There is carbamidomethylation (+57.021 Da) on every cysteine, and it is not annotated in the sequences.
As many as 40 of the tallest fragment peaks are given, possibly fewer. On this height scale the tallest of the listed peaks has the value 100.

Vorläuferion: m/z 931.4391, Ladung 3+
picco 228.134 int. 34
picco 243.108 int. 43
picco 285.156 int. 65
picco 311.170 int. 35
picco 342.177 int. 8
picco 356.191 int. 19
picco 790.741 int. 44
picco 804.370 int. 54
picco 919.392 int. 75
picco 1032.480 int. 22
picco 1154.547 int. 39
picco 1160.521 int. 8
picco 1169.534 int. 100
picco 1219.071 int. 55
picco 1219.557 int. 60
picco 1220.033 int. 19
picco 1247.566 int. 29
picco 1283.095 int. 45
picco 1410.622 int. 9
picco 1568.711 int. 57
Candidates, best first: {"INGAVGNYNAHLSAYSQIDWEENAR": 0.90}
Modifications: none; Calculated monoisotopic mass: 2791.2950 Da; Error: +0.2 ppm; Protein's organism: Pseudomonas putida; Order taken from the database: I1-N2, G6-L12, S13-A14, W20-R25
Peak assignments: 228.134 -> b2, 243.108 -> internal NGA, 285.156 -> b3, 342.177 -> internal NGAV, 356.191 -> b4, 804.370 -> y6, 919.392 -> y7, 1032.480 -> y8, 1160.521 -> y9, 1169.534 -> y20²⁺, 1219.071 -> y21²⁺, 1247.566 -> y10, 1283.095 -> y23²⁺, 1410.622 -> y11, 1568.711 -> y13

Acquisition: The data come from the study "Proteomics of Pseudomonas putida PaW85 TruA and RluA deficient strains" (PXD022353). The origin of the sample is Pseudomonas putida KT2440. Experimental condition: strain: PaW85 (KT2440 isogenic); material: whole cells; genotype: wild type; medium: M9 glucose + casamino acids; time: mid-log phase. enzyme=trypsin. The instrument in this experiment was LTQ Orbitrap XL.